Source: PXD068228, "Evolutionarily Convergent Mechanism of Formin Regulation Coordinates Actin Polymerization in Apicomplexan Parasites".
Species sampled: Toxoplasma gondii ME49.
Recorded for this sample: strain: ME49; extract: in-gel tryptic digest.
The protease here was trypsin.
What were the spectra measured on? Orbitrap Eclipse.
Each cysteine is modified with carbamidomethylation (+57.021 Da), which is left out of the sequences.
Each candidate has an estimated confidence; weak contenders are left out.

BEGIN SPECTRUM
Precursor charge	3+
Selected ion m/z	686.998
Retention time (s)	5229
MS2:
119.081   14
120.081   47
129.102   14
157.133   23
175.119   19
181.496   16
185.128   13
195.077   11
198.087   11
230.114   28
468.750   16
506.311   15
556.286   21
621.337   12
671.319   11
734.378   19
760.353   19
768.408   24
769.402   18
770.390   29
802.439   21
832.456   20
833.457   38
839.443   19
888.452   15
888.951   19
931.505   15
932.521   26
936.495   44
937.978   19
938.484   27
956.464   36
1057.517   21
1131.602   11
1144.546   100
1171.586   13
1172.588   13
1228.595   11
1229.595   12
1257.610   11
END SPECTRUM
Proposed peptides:
1. KTSEENAFDTPAFDAFLR (0.90)
Modifications: none
Molecular formula: C92H135N23O31
Calculated mass: 2057.9694 Da
Bonds covered: 7 of 17
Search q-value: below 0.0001
Protein match: Fms-interacting protein (TGME49_229750, S8GB77)
Protein positions: 623-640
Stretches of unproven order: K1-A7, F8-T10, A15-L17
Peak annotations: {"175.119": "y1", "506.311": "y4", "621.337": "y5", "768.408": "y6", "839.443": "y7", "936.495": "y8", "468.750": "y8^2+", "760.353": "b7", "120.081": "immonium F"}